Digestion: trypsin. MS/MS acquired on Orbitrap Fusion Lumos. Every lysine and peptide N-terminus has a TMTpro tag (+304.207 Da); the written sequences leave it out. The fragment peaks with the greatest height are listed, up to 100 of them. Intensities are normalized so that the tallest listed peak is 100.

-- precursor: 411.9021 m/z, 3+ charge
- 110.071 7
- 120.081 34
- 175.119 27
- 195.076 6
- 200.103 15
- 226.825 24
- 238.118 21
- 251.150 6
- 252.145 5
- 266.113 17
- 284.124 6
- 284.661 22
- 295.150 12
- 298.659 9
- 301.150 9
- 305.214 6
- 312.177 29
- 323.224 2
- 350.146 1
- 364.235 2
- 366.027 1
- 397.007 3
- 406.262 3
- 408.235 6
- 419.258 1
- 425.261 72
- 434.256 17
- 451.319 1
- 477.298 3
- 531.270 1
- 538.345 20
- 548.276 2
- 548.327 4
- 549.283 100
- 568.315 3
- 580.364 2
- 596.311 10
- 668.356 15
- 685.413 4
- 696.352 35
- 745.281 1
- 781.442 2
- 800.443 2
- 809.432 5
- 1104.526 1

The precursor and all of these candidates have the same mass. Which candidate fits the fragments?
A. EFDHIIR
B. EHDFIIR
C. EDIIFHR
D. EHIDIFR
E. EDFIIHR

Option E: EDFIIHR. Matched fragment ions of the b and y series: 5 for A, 3 for B, 6 for C, 3 for D and 10 for E.

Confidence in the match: 0.99
Fragment annotation: 175.119 is y1, 312.177 is y2, 425.261 is y3, 538.345 is y4, 685.413 is y5, 800.443 is y6, 434.256 is b1, 549.283 is b2, 696.352 is b3, 809.432 is b4, 295.150 is y2-NH3, 408.235 is y3-NH3, 531.270 is b2-H2O, 406.262 is a1, 668.356 is a3, 781.442 is a4, 251.150 is IH internal, 364.235 is IIH internal, 110.071 is imm(H), 120.081 is imm(F), 305.214 is intact tag